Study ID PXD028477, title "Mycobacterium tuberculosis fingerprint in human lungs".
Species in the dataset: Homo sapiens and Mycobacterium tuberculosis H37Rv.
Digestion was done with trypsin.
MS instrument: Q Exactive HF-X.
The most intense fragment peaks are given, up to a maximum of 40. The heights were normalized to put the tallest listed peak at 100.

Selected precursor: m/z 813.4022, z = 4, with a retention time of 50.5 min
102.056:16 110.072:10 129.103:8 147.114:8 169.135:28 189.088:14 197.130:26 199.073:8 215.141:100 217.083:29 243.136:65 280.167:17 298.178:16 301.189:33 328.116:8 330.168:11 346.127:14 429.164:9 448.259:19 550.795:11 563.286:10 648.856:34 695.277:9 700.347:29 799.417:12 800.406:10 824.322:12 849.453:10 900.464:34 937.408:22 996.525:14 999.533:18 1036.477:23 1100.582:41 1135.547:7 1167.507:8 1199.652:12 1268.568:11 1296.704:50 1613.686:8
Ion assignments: 102.06 imm(E) | 110.07 imm(H) | 129.10 y1-H2O | 147.11 y1 | 169.14 int. VP-CO | 189.09 int. ES-CO | 197.13 int. VP | 199.07 int. ES-H2O | 215.14 a2 | 217.08 int. ES | 243.14 b2 | 280.17 int. PVT-H2O | 298.18 int. PVT | 301.19 y3 | 328.12 int. ESE-H2O | 330.17 b3 | 346.13 int. ESE | 448.26 y4 | 550.80 y10++ | 563.29 y5 | 648.86 y12++ | 700.35 y6 | 799.42 y7 | 900.46 y8 | 999.53 y9 | 1100.58 y10 | 1199.65 y11 | 1296.70 y12
Best match: LESEETMVLEAHDAQGDVPVTVTVHDFPGK, 0.90
Elemental formula: C141H220N36O50S | Calculated mass: 3249.5500 Da | Explained intensity: 83% | From protein: Complement C3 (C3, P01024) | Position in protein: 36-65 | Precursor neutral mass: 3249.580 Da | Order not shown by the fragments: L1-E2, E4-V18, P28-G29